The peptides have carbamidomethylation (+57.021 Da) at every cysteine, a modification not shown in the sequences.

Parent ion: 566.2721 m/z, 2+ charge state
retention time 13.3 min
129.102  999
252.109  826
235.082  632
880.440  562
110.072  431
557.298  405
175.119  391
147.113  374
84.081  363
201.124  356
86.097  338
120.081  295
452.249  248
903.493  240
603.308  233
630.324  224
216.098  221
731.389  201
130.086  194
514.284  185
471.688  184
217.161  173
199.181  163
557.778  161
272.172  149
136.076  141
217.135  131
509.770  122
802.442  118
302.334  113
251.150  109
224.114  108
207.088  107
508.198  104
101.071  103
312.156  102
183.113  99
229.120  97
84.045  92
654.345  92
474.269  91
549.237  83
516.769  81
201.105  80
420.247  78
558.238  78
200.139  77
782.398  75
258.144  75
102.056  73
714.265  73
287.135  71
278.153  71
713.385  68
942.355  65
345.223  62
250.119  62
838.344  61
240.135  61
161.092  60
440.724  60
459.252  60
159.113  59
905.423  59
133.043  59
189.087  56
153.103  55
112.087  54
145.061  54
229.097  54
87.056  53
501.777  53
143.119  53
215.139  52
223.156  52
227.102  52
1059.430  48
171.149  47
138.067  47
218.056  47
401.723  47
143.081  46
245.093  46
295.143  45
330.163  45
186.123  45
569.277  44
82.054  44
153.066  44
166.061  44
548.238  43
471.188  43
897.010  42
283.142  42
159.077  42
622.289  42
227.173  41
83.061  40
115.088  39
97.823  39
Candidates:
- NHPEAYSSVK 90%
Mods: none
Molecular formula: C49H74N14O17
Precursor mass error: -5.3 ppm
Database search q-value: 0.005
Measured neutral mass: 1130.530 Da
Assigned peaks: 84.045 [imm E-H2O]; 84.081 [imm K-NH3]; 87.056 [a1]; 102.056 [imm E]; 110.072 [imm H]; 129.102 [y1-H2O]; 130.086 [y1-NH3]; 136.076 [imm Y]; 147.113 [y1]; 224.114 [a2]; 235.082 [b2-NH3]; 252.109 [b2]; 420.247 [y4]; 440.724 [y8++]; 548.238 [internal-PEAYS]; 549.237 [b5]; 654.345 [y6]; 880.440 [y8]

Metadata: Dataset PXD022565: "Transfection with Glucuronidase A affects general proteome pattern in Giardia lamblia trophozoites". Species sampled: Giardia duodenalis assemblage B. Experimental condition: strain: WBC6; material: trophozoites; genotype: wild type (untransfected); medium: modified TYI-S-33. Proteolytic enzyme: trypsin. Precursors were fragmented using HCD; instrument: Q Exactive HF.